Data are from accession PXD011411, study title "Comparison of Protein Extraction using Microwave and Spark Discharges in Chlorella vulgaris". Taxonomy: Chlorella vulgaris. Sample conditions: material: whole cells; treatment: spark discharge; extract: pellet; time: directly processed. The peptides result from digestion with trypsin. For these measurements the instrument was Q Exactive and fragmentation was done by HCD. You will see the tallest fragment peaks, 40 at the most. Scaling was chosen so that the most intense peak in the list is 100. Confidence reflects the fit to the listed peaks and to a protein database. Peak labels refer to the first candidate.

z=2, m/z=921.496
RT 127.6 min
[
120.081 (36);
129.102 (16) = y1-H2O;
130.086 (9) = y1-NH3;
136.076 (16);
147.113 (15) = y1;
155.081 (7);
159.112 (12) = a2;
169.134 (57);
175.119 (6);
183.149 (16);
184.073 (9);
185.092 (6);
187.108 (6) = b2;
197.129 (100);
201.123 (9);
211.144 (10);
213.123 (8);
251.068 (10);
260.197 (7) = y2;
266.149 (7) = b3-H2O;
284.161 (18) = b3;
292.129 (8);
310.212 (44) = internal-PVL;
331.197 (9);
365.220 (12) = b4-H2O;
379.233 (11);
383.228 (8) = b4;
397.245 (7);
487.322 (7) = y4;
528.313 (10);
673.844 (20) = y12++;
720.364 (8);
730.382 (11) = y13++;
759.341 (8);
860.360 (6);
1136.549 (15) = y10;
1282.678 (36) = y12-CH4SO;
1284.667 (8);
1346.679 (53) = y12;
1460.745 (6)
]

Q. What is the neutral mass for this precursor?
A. 1840.977 Da, obtained as 2 × (m/z − 1.00728).

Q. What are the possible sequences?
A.
- SVPVLPISGWM[+15.9949]GDNLIK, 0.99

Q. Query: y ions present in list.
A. y1, y2, y4, y10, y12 and y13.

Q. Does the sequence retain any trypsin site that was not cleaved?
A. None.